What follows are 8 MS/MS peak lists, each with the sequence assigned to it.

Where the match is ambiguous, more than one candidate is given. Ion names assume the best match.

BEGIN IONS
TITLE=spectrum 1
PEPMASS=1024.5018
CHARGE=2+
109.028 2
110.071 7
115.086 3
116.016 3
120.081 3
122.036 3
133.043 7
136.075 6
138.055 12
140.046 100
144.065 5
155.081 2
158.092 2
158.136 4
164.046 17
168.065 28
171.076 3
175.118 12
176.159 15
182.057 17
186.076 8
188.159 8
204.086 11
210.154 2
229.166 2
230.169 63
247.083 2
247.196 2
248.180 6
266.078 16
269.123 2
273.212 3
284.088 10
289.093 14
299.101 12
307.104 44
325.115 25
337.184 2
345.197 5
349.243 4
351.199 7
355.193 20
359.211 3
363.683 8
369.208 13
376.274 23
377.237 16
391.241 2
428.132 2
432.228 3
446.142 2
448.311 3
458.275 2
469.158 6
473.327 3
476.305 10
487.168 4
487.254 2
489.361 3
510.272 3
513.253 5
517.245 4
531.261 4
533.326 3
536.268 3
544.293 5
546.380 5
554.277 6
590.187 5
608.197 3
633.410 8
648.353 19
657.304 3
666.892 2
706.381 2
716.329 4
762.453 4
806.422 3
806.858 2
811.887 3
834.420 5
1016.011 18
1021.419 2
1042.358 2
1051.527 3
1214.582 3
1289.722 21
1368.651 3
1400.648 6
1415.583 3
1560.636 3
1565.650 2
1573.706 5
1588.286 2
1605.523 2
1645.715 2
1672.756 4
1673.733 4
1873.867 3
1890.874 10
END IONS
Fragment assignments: 376.27 -> y1 | 489.36 -> y2 | 546.38 -> y3 | 633.41 -> y4 | 762.45 -> y5 | 1051.53 -> y7 | 1214.58 -> y8 | 1400.65 -> y10 | 377.24 -> b1 | 476.31 -> b2 | 533.33 -> b3 | 648.35 -> b4 | 834.42 -> b6 | 1415.58 -> b10 | 349.24 -> a1 | 448.31 -> a2 | 806.42 -> a6 | 120.08 -> imm F | 133.04 -> imm C(cam) | 136.08 -> imm Y | 230.17 -> intact tag
Peptide: [TMT6plex]-FVGDGEYC[Carbamidomethyl]EESGIK[TMT6plex]
Conf.: 0.99
Monoisotopic mass: 2046.9974 Da
Precursor mass error: -4.1 ppm
Backbone bonds with an ion: 11 of 13
Organism: Nematostella vectensis

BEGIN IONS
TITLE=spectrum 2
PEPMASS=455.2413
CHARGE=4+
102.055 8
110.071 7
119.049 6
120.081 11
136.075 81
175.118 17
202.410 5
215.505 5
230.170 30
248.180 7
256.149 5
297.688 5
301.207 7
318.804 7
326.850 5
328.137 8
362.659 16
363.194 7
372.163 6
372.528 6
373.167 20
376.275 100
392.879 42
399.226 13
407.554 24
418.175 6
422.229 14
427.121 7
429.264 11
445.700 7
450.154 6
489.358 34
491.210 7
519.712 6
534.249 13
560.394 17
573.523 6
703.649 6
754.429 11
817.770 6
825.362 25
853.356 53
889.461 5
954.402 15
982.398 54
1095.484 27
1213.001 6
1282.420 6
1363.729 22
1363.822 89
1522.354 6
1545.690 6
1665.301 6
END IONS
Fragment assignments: 376.28 -> y1 | 489.36 -> y2 | 560.39 -> y3 | 301.21 -> b1 | 429.26 -> b2 | 853.36 -> b5 | 982.40 -> b6 | 1095.48 -> b7 | 825.36 -> a5 | 954.40 -> a6 | 102.06 -> imm E | 136.08 -> imm Y | 230.17 -> intact tag
Peptide: [TMT6plex]-AQEQEELYALK[TMT6plex] + a potassium ion in place of a proton (+37.956 Da) (site open)
Conf.: 0.90
Organism: Nematostella vectensis

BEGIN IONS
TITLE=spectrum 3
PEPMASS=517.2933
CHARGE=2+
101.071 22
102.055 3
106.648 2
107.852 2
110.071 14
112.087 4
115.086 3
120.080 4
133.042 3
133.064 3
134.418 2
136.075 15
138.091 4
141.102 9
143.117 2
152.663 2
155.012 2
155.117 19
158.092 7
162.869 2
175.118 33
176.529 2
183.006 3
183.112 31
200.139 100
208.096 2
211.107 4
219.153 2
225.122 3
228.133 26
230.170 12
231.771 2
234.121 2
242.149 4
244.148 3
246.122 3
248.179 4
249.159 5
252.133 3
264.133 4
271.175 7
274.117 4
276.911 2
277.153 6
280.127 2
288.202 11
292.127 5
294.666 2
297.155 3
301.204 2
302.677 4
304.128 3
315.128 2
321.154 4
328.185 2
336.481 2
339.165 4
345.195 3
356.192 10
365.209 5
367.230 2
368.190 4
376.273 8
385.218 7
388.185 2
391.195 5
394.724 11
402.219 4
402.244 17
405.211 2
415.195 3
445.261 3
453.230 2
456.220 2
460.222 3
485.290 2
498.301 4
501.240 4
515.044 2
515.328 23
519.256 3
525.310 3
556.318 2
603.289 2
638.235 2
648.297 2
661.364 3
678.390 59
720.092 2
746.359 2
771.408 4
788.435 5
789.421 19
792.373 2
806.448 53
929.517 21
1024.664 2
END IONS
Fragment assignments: 175.12 -> y1 | 288.20 -> y2 | 402.24 -> y3 | 515.33 -> y4 | 678.39 -> y5 | 806.45 -> y6 | 228.13 -> b2 | 356.19 -> b3 | 519.26 -> b4 | 158.09 -> y1-NH3 | 271.18 -> y2-NH3 | 385.22 -> y3-NH3 | 498.30 -> y4-NH3 | 661.36 -> y5-NH3 | 789.42 -> y6-NH3 | 211.11 -> b2-NH3 | 339.17 -> b3-NH3 | 501.24 -> b4-H2O | 200.14 -> a2 | 242.15 -> int. LQ | 249.16 -> int. YL-CO | 264.13 -> int. QY-CO | 277.15 -> int. YL | 292.13 -> int. QY | 391.20 -> int. YLN | 405.21 -> int. LQY | 101.07 -> imm Q | 112.09 -> imm R-NH3 | 136.08 -> imm Y
Peptide: NLQYLNLR
Conf.: 0.99
Monoisotopic mass: 1032.5716 Da
Precursor mass error: +0.4 ppm
Backbone bonds with an ion: 6 of 7
Organism: Nematostella vectensis

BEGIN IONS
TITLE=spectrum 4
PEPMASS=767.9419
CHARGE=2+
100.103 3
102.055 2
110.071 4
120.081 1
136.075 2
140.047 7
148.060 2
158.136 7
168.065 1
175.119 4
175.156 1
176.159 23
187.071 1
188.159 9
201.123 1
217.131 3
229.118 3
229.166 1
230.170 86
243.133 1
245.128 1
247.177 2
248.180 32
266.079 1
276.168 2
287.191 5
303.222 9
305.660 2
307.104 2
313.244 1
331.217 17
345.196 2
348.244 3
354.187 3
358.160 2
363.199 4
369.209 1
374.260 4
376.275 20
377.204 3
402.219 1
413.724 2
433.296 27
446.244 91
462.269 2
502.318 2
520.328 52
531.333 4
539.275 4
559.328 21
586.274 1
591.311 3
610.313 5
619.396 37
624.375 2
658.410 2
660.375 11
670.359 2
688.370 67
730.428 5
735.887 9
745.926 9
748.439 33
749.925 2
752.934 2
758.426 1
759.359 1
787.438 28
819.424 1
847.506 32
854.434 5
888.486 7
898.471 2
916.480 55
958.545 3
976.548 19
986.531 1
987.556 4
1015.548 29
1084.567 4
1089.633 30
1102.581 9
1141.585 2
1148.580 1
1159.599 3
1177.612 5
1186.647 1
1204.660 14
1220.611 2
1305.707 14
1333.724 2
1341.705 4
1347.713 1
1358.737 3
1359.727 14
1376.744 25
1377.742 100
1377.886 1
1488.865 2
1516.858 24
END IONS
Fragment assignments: 376.28 -> y1 | 433.30 -> y2 | 520.33 -> y3 | 619.40 -> y4 | 748.44 -> y5 | 847.51 -> y6 | 976.55 -> y7 | 1089.63 -> y8 | 1204.66 -> y9 | 331.22 -> b1 | 446.24 -> b2 | 559.33 -> b3 | 688.37 -> b4 | 787.44 -> b5 | 916.48 -> b6 | 1015.55 -> b7 | 1102.58 -> b8 | 1159.60 -> b9 | 502.32 -> y3-H2O | 730.43 -> y5-H2O | 958.55 -> y7-H2O | 1186.65 -> y9-H2O | 670.36 -> b4-H2O | 898.47 -> b6-H2O | 1084.57 -> b8-H2O | 1141.59 -> b9-H2O | 303.22 -> a1 | 531.33 -> a3 | 660.38 -> a4 | 888.49 -> a6 | 987.56 -> a7 | 201.12 -> int. DL-CO | 229.12 -> int. DL | 243.13 -> int. LE | 358.16 -> int. DLE | 102.06 -> imm E | 230.17 -> intact tag
Peptide: [TMT6plex]-TDLEVEVSGK[TMT6plex]
Conf.: 0.99
Monoisotopic mass: 1533.8656 Da
Precursor mass error: +2.4 ppm
Backbone bonds with an ion: 9 of 9
Organism: Nematostella vectensis

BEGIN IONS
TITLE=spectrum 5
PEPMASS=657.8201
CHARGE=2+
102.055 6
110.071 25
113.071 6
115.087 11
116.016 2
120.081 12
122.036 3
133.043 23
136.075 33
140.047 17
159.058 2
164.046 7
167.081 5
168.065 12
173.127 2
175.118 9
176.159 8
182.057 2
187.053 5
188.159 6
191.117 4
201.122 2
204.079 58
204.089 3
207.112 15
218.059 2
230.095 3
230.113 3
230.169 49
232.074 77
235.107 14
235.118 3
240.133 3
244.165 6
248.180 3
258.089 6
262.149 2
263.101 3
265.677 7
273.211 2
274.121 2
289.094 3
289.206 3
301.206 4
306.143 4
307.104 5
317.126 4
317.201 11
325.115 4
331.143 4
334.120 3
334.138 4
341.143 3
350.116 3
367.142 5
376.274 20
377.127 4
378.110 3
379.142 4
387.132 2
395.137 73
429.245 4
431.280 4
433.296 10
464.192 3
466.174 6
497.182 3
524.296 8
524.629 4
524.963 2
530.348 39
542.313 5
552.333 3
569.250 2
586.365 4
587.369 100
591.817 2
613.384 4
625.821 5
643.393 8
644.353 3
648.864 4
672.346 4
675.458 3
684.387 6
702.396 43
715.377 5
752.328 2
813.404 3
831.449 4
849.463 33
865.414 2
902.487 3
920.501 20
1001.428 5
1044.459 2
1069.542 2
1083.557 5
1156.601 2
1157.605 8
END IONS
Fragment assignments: 376.27 -> y1 | 433.30 -> y2 | 530.35 -> y3 | 587.37 -> y4 | 702.40 -> y5 | 849.46 -> y6 | 920.50 -> y7 | 1083.56 -> y8 | 232.07 -> b2 | 395.14 -> b3 | 466.17 -> b4 | 684.39 -> y5-H2O | 831.45 -> y6-H2O | 902.49 -> y7-H2O | 377.13 -> b3-H2O | 133.04 -> a1 | 204.08 -> a2 | 367.14 -> a3 | 207.11 -> int. AY-CO | 235.11 -> int. AY | 263.10 -> int. FD | 306.14 -> int. AYA | 334.14 -> int. AFD | 120.08 -> imm F | 136.08 -> imm Y | 230.17 -> intact tag
Peptide: C[Carbamidomethyl]AYAFDGPGK[TMT6plex]
Conf.: 0.99
Monoisotopic mass: 1313.6277 Da
Precursor mass error: -1.6 ppm
Backbone bonds with an ion: 8 of 9
Organism: Nematostella vectensis

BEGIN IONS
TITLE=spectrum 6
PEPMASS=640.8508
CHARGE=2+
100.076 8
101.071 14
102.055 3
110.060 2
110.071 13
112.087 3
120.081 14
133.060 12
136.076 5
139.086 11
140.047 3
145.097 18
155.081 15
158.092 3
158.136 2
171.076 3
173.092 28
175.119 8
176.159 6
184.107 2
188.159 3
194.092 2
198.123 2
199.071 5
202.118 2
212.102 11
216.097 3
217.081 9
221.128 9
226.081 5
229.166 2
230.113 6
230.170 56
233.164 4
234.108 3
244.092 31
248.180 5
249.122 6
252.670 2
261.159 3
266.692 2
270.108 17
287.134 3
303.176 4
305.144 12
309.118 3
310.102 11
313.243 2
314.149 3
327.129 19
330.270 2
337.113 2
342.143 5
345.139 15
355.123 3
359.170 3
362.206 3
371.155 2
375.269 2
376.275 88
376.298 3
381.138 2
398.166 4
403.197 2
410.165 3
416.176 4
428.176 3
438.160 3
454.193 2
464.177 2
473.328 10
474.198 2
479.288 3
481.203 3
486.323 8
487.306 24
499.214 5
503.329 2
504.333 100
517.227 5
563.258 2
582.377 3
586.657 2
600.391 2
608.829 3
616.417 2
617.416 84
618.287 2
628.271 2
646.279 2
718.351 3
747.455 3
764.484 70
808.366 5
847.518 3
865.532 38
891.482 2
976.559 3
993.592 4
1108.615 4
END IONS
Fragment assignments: 376.28 -> y1 | 504.33 -> y2 | 617.42 -> y3 | 764.48 -> y4 | 865.53 -> y5 | 993.59 -> y6 | 1108.62 -> y7 | 173.09 -> b2 | 416.18 -> b4 | 517.23 -> b5 | 486.32 -> y2-H2O | 487.31 -> y2-NH3 | 600.39 -> y3-NH3 | 747.46 -> y4-NH3 | 847.52 -> y5-H2O | 976.56 -> y6-NH3 | 155.08 -> b2-H2O | 270.11 -> b3-H2O | 398.17 -> b4-H2O | 499.21 -> b5-H2O | 646.28 -> b6-H2O | 145.10 -> a2 | 199.07 -> int. TD-H2O | 202.12 -> int. QT-CO | 212.10 -> int. QT-H2O | 216.10 -> int. DQ-CO | 217.08 -> int. TD | 221.13 -> int. TF-CO | 230.11 -> int. QT | 233.16 -> int. FL-CO | 244.09 -> int. DQ | 249.12 -> int. TF | 261.16 -> int. FL | 327.13 -> int. TDQ-H2O | 345.14 -> int. TDQ | 362.21 -> int. TFL | 101.07 -> imm Q | 120.08 -> imm F | 230.17 -> intact tag
Peptide: ATDQTFLQK[TMT6plex]
Conf.: 0.90
Monoisotopic mass: 1279.6975 Da
Precursor mass error: -8.2 ppm
Backbone bonds with an ion: 7 of 8
Organism: Nematostella vectensis

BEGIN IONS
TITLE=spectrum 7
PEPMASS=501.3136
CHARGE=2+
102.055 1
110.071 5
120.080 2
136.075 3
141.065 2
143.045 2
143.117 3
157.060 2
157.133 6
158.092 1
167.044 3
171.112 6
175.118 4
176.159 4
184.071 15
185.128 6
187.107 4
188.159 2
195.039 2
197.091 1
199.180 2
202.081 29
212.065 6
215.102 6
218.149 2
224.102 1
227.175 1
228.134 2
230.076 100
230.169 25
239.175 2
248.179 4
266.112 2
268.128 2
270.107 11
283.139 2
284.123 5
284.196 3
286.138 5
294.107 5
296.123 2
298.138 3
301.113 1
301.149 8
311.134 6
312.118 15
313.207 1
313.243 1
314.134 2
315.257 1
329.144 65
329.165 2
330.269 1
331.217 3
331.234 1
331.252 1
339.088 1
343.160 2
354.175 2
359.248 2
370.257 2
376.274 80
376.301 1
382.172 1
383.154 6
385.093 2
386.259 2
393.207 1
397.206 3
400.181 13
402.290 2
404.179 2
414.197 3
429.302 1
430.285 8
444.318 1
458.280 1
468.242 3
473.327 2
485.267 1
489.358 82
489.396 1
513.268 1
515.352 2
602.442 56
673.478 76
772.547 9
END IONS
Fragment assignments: 376.27 -> y1 | 489.36 -> y2 | 602.44 -> y3 | 673.48 -> y4 | 772.55 -> y5 | 230.08 -> b2 | 329.14 -> b3 | 400.18 -> b4 | 513.27 -> b5 | 359.25 -> y1-NH3 | 212.07 -> b2-H2O | 311.13 -> b3-H2O | 312.12 -> b3-NH3 | 382.17 -> b4-H2O | 383.15 -> b4-NH3 | 202.08 -> a2 | 301.15 -> a3 | 485.27 -> a5 | 143.12 -> int. VA-CO | 157.13 -> int. AL-CO | 171.11 -> int. VA | 185.13 -> int. AL | 187.11 -> int. DV-CO | 199.18 -> int. LL-CO | 215.10 -> int. DV | 227.18 -> int. LL | 284.20 -> int. VAL | 286.14 -> int. DVA | 230.17 -> intact tag
Peptide: NDVALLK[TMT6plex]
Conf.: 0.95
Monoisotopic mass: 1000.6120 Da
Precursor mass error: +0.7 ppm
Backbone bonds with an ion: 5 of 6
Organism: Nematostella vectensis

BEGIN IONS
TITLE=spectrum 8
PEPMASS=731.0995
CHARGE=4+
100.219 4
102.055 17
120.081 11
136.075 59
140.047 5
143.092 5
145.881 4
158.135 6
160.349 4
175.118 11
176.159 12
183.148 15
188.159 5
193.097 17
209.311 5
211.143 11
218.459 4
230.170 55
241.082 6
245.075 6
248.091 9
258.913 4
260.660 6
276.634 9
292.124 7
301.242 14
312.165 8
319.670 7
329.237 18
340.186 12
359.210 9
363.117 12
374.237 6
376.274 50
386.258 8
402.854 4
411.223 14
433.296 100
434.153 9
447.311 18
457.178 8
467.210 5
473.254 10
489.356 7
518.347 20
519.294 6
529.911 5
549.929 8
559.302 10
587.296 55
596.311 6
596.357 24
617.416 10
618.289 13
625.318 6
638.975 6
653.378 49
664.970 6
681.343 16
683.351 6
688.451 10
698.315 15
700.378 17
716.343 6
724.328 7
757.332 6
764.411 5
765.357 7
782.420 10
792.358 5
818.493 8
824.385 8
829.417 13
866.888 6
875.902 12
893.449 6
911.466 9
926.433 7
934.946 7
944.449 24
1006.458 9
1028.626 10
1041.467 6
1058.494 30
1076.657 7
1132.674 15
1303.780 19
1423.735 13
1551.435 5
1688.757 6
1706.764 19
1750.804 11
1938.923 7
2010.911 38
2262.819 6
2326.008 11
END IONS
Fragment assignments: 376.27 -> y1 | 433.30 -> y2 | 596.36 -> y3 | 653.38 -> y4 | 782.42 -> y5 | 911.47 -> y6 | 1750.80 -> y13 | 875.90 -> y13²⁺ | 359.21 -> b1 | 473.25 -> b2 | 587.30 -> b3 | 700.38 -> b4 | 829.42 -> b5 | 944.45 -> b6 | 1058.49 -> b7 | 2010.91 -> b15 | 2326.01 -> b18 | 764.41 -> y5-H2O | 893.45 -> y6-H2O | 866.89 -> y13-H2O²⁺ | 683.35 -> b4-NH3 | 926.43 -> b6-H2O | 1041.47 -> b7-NH3 | 559.30 -> a3 | 183.15 -> int. LP-CO | 211.14 -> int. LP | 245.08 -> int. ED | 102.06 -> imm E | 120.08 -> imm F | 136.08 -> imm Y | 230.17 -> intact tag
Peptide: [TMT6plex]-ENNIEDNLPLVEFTDEEGYGK[TMT6plex] and a calcium ion in place of two protons (+37.947 Da), position not fixed by the fragments
Conf.: 0.90
Organism: Nematostella vectensis

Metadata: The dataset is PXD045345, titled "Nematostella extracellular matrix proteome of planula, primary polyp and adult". The sample analysed here came from Nematostella vectensis. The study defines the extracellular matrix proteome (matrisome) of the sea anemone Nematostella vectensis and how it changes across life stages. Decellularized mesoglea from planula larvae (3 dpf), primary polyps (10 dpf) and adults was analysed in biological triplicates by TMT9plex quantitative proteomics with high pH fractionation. Proteins were cut into peptides with trypsin. Acquired on Q Exactive.